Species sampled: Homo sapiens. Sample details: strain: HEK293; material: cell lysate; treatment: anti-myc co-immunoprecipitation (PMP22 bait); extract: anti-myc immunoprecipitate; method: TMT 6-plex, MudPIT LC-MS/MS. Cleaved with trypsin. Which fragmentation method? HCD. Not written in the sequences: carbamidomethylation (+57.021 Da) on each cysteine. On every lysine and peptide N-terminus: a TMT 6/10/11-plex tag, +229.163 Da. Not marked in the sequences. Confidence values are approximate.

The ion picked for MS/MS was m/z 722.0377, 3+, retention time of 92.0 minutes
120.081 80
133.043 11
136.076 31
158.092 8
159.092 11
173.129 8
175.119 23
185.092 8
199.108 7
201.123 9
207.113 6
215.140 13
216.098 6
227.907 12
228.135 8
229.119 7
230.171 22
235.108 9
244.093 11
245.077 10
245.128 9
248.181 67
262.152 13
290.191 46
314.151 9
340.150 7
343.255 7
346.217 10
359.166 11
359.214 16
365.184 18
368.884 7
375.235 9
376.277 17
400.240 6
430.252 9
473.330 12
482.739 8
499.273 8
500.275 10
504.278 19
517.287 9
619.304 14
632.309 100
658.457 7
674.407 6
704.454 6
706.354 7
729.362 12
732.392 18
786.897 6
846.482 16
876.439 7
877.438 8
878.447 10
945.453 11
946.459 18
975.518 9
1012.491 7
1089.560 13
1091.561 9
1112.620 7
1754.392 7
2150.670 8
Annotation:
120.081 → immonium F
158.092 → y1-NH3
175.119 → y1
230.171 → cleaved tag
245.128 → y2-NH3
262.152 → y2
359.214 → b1
375.235 → y3
430.252 → b2
499.273 → b3-H2O
504.278 → y4
517.287 → b3
619.304 → y5
632.309 → b4
729.362 → b5
732.392 → y6
876.439 → b6
877.438 → b6 iso1
945.453 → b7-H2O
Peptide call: EASDPFSLNELLDELSR [high]
Mods: only the fixed ones
Error: +0.7 ppm
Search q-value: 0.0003
From protein: Condensin-2 complex subunit G2 (NCAPG2, Q86XI2)
Residues: 28-44
Protein's organism: Homo sapiens